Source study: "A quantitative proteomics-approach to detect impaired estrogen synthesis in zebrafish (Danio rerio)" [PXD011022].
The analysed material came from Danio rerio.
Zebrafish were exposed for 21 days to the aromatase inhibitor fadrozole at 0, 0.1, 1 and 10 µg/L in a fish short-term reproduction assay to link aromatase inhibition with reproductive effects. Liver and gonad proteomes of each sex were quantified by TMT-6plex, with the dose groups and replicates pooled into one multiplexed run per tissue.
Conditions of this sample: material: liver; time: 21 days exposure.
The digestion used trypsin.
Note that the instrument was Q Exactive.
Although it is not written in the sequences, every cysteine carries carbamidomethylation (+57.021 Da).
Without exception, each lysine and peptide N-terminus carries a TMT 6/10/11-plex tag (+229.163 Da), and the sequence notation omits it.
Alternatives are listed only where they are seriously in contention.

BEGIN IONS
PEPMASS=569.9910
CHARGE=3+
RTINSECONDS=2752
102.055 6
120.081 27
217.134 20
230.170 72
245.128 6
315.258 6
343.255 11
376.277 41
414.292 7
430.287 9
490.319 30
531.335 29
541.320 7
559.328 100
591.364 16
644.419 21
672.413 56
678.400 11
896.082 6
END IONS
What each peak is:
y1 +K	376.277
y2 +N	490.319
y3 +T	591.364
y4 +S	678.400
b1 +I	343.255
b2 +S	430.287
b3 +E	559.328
b4 +I	672.413
b3-18	541.320
a1	315.258
a3	531.335
a4	644.419
int(PF-28)	217.134
int(PF)	245.128
imm. E	102.055
imm. F	120.081
intact tag	230.170
Suggested sequence: ISEIPFNSTNK, probability 0.99
Modified residues: only the fixed ones; Elemental formula: C71[13C]8H128N16[15N]2O23; Monoisotopic mass: 1706.9609 Da; Precursor error: -5.7 ppm; Explained intensity: 97%; Cleavages seen: 8 of 10; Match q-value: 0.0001; Taxon: Danio rerio